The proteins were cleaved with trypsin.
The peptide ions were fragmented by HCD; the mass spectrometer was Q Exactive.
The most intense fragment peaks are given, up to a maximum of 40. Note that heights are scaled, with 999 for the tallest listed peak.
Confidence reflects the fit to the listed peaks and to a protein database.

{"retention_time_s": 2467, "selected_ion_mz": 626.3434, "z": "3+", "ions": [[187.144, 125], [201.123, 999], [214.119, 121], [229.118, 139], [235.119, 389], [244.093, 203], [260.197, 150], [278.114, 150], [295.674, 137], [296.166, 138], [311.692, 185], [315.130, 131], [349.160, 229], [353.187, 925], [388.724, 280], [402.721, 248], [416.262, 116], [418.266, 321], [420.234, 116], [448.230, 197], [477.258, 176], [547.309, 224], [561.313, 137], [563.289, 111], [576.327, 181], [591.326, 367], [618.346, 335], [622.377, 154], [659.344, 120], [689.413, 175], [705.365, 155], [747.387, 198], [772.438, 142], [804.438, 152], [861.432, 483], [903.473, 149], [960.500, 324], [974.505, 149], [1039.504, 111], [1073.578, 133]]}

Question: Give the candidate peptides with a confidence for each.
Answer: DIKPHNVLVNEAEGTLK 0.99

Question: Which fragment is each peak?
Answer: a2 (201.12); b6++ (353.19); y8 (861.43); int. PH (235.12); b5 (591.33); y6 (618.35); y9 (960.50); y4 (418.27); b7++ (402.72); int. PHN (349.16); y5 (547.31); int. NE (244.09); y7 (747.39); int. PHNV (448.23); int. KPHN (477.26); b6 (705.37); b7 (804.44); y2 (260.20); b2 (229.12); b5++ (296.17); int. PHNVL (561.31); y10 (1073.58); int. NEA (315.13); int. NV (214.12)

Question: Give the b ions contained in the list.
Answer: b2, b5, b6 and b7.